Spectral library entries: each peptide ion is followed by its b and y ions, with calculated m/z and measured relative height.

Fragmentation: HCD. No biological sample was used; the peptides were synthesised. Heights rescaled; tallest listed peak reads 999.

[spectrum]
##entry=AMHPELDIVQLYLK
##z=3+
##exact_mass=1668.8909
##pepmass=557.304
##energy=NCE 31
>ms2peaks
794.35(999) <b_7> | 907.43(937) <b_8> | 664.40(772) <y_5> | 763.47(503) <y_6> | 536.34(406) <y_4> | 147.11(357) <y_1> | 340.14(286) <b_3> | 260.20(211) <y_2>
679.32(103) <b_6> | 1006.50(94) <b_9> | 423.26(91) <y_3> | 566.24(79) <b_5> | 397.68(71) <b_7^2+>

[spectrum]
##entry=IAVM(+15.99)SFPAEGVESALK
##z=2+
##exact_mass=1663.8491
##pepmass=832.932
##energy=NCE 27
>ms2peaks
1000.53(999) <y_10> | 1234.63(239) <y_12> | 1147.60(137) <y_11> | 185.13(130) <b_2> | 431.23(122) <b_4> | 833.42(121) <b_8> | 284.20(117) <b_3> | 665.33(94) <b_6>
1381.67(88) <y_13> | 740.87(85) <y_14^2+> | 703.40(80) <y_7> | 832.44(70) <y_8> | 691.34(62) <y_13^2+> | 547.31(48) <y_5> | 418.27(41) <y_4> | 518.26(40) <b_5>
903.48(34) <y_9> | 500.77(26) <y_10^2+> | 574.30(23) <y_11^2+> | 260.20(20) <y_2> | 147.11(18) <y_1> | 1480.74(14) <y_14> | 331.23(13) <y_3> | 646.38(10) <y_6>
962.47(6) <b_9> | 776.39(5) <y_15^2+> | 1019.49(4) <b_10> | 1118.56(4) <b_11> | 762.39(3) <b_7> | 1551.77(3) <y_15> | 1334.63(2) <b_13> | 1405.67(2) <b_14>
1247.60(2) <b_12> | 1518.75(1) <b_15>

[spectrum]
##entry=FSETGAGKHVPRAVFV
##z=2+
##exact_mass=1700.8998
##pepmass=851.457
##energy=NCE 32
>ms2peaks
688.41(999) <y_6> | 924.54(691) <y_8> | 787.48(387) <y_7> | 669.89(301) <y_13^2+> | 1109.66(285) <y_10> | 719.38(228) <b_14^2+> | 1237.72(228) <y_12> | 1014.50(223) <b_10>
777.92(170) <y_15^2+> | 792.92(160) <b_15^2+> | 619.36(131) <y_12^2+> | 235.11(110) <b_2> | 1052.64(106) <y_9> | 734.41(104) <y_14^2+> | 1338.76(91) <y_13> | 1180.69(82) <y_11>
265.15(67) <y_2> | 634.33(66) <b_12^2+> | 555.33(60) <y_10^2+> | 462.77(57) <y_8^2+> | 591.36(54) <y_5> | 364.15(51) <b_3> | 590.85(49) <y_11^2+> | 915.43(39) <b_9>
522.22(31) <b_5> | 465.20(29) <b_4> | 593.26(29) <b_6> | 650.28(27) <b_7> | 1467.81(23) <y_14> | 526.82(19) <y_9^2+> | 1554.84(13) <y_15> | 1437.76(13) <b_14>
118.09(6) <y_1>

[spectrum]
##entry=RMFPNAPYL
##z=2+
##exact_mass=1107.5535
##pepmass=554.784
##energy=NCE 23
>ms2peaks
717.35(999) <b_6> | 392.22(519) <y_3> | 977.47(328) <b_8> | 407.71(226) <b_7^2+> | 359.18(209) <b_6^2+> | 132.10(177) <y_1> | 435.22(92) <b_3> | 646.31(89) <b_5>

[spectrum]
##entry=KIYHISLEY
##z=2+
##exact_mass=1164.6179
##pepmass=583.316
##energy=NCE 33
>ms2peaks
182.08(999) <y_1> | 542.31(513) <b_4> | 371.72(499) <b_6^2+> | 742.42(458) <b_6> | 492.78(434) <b_8^2+> | 855.51(431) <b_7> | 655.39(413) <b_5> | 984.55(407) <b_8>
428.26(232) <b_7^2+> | 405.25(212) <b_3> | 311.12(135) <y_2> | 761.38(115) <y_6> | 328.20(84) <b_5^2+> | 924.45(82) <y_7> | 424.21(64) <y_3> | 1037.53(40) <y_8>
242.19(38) <b_2> | 624.32(34) <y_5> | 271.66(27) <b_4^2+> | 511.24(21) <y_4>

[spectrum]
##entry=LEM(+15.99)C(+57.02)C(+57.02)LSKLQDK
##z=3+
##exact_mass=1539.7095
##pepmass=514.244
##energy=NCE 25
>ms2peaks
649.80(999) <y_10^2+> | 714.32(547) <y_11^2+> | 243.13(273) <b_2> | 576.28(189) <y_9^2+> | 718.41(50) <y_6> | 503.28(45) <y_4> | 147.11(42) <y_1> | 496.27(32) <y_8^2+>
262.14(31) <y_2> | 359.71(24) <y_6^2+> | 631.38(23) <y_5> | 390.17(22) <b_3> | 710.23(21) <b_5> | 697.81(17) <b_11^2+> | 390.20(17) <y_3> | 416.25(14) <y_7^2+>
1151.53(9) <b_9> | 1151.55(9) <y_9> | 831.49(9) <y_7> | 991.52(9) <y_8> | 316.19(9) <y_5^2+> | 823.31(6) <b_6> | 640.30(6) <b_10^2+> | 550.20(6) <b_4>
519.72(5) <b_8^2+> | 1038.44(5) <b_8> | 910.35(3) <b_7> | 252.14(1) <y_4^2+>

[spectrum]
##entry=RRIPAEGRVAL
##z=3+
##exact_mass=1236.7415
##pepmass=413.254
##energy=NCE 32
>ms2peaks
644.37(999) <y_6> | 515.33(828) <y_5> | 812.46(650) <y_8> | 715.41(631) <y_7> | 132.10(479) <y_1> | 157.11(418) <b_2^2+> | 406.73(359) <y_8^2+> | 362.22(268) <b_6^2+>
203.14(198) <y_2> | 213.65(117) <b_3^2+> | 925.55(89) <y_9> | 541.33(88) <y_10^2+> | 297.70(73) <b_5^2+> | 390.73(64) <b_7^2+> | 468.78(43) <b_8^2+> | 262.18(27) <b_4^2+>

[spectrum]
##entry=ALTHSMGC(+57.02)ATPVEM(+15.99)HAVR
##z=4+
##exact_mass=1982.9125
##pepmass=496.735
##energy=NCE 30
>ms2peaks
477.74(999) <y_8^2+> | 758.36(184) <y_6> | 318.83(145) <y_8^3+> | 528.27(144) <y_9^2+> | 858.36(107) <b_8> | 929.40(97) <b_9> | 429.22(91) <y_7^2+> | 954.48(88) <y_8>
482.28(86) <y_4> | 698.33(78) <b_7> | 857.43(77) <y_7> | 629.32(70) <y_5> | 345.22(65) <y_3> | 515.73(57) <b_10^2+> | 175.12(53) <y_1> | 185.13(50) <b_2>
492.22(46) <y_13^3+> | 274.19(35) <y_2> | 379.68(35) <y_6^2+> | 510.27(34) <b_5> | 641.31(30) <b_6> | 563.79(28) <y_10^2+> | 352.51(28) <y_9^3+> | 429.68(27) <b_8^2+>
315.16(26) <y_5^2+> | 600.60(25) <y_16^3+> | 423.24(18) <b_4> | 241.65(15) <y_4^2+> | 643.80(14) <y_11^2+> | 781.35(13) <y_14^2+> | 638.30(8) <y_17^3+> | 672.31(7) <y_12^2+>
349.67(5) <b_7^2+> | 1030.44(5) <b_10> | 429.54(5) <y_11^3+> | 1055.53(4) <y_9>